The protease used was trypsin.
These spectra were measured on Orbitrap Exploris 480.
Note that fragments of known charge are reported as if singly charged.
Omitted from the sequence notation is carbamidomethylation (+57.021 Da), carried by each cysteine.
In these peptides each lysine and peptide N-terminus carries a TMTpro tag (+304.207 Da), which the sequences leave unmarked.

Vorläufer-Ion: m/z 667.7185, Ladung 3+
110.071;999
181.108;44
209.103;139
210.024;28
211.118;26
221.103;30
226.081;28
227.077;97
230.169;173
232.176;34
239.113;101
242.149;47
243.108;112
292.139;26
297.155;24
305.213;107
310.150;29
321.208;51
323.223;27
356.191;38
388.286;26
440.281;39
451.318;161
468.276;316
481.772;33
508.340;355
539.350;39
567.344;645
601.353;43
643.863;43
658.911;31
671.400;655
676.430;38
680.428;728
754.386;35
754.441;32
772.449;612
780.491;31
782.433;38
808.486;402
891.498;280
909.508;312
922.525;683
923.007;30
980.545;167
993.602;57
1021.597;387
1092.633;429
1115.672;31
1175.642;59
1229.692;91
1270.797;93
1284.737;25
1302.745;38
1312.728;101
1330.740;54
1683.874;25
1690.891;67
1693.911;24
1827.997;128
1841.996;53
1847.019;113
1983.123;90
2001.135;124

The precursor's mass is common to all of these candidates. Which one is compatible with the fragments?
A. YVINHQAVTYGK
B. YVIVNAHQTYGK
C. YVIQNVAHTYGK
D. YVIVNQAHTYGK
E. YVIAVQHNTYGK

Chosen: C (YVIQNVAHTYGK).

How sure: 0.99
Fragment matches: 451.32 = y1, 508.34 = y2, 671.40 = y3, 772.45 = y4, 909.51 = y5, 980.55 = y6, 468.28 = b1, 567.34 = b2, 680.43 = b3, 808.49 = b4, 922.53 = b5, 1021.60 = b6, 1092.63 = b7, 1229.69 = b8, 1330.74 = b9, 754.44 = y4-H2O, 891.50 = y5-H2O, 481.77 = y6-H2O^2, 1175.64 = y8-H2O, 1312.73 = b9-H2O, 440.28 = a1, 539.35 = a2, 780.49 = a4, 993.60 = a6, 1302.75 = a9, 2001.14 = precursor, 181.11 = int AH-CO, 209.10 = int AH, 211.12 = int HT-CO, 221.10 = int HT-H2O, 239.11 = int HT, 242.15 = int IQ, 243.11 = int QN, 292.14 = int AHT-H2O, 310.15 = int AHT, 356.19 = int IQN, 110.07 = imm H, 305.21 = cleaved tag